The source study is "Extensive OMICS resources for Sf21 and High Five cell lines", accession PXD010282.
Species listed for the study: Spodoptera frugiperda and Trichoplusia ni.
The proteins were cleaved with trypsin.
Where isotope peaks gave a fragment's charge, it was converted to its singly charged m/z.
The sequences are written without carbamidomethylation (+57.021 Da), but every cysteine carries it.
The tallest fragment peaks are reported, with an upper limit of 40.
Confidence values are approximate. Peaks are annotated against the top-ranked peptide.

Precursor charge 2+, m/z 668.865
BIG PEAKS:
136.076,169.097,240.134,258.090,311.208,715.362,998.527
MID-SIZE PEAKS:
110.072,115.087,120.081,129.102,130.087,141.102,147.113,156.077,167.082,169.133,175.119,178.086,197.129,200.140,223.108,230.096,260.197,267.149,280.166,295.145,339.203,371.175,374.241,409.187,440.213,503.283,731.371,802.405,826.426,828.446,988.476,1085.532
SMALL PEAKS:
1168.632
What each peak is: 175.119 = y1; 731.371 = y7; 802.405 = y8; 998.527 = y10; 1168.632 = y12; 169.097 = b2; 240.134 = b3; 339.203 = b4; 141.102 = a2; 311.208 = a4; 169.133 = int(VP-28); 197.129 = int(VP)
Leading candidate: PAAVPVAGVGEVDR
Estimated probability: 0.90
Could also be: nothing close
Theoretical neutral mass: 1335.7147 Da; Matched intensity: 50%; Cleavages seen: 6 of 13